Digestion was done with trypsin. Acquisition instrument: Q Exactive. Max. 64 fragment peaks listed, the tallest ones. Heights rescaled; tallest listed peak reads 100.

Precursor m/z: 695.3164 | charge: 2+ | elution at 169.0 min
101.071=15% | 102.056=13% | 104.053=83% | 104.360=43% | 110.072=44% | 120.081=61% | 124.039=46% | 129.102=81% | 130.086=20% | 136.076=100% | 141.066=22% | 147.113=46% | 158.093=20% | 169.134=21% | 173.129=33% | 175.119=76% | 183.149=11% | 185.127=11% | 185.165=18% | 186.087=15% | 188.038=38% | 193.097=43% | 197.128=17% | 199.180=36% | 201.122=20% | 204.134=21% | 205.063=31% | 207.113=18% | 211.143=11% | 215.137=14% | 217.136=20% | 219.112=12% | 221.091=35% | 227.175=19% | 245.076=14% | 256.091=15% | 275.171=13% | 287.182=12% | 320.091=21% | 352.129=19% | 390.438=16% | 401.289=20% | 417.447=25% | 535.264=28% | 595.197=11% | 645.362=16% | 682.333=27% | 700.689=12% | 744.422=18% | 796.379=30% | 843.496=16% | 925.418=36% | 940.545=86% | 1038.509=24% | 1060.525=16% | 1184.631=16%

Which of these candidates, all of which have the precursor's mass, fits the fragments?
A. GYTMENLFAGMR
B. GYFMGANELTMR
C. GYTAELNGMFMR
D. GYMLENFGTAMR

Answer: D
Matched b and y ions per candidate: 2 for A, 2 for B, 2 for C and 8 for D.

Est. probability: 99%
Peak annotations:
mz,ion
102.056,immonium E
104.053,immonium M
120.081,immonium F
136.076,immonium Y
158.093,y1-17
175.119,y1
193.097,a2
221.091,b2
352.129,b3
535.264,y5
682.333,y6
796.379,y7
925.418,y8
1038.509,y9
Probably mixed in: GM[Oxidation]DEPVVEDILR (2+, m/z 694.84): b2 205.063, b3 320.091, y3 401.289, y6 744.422, y7 843.496, y8 940.545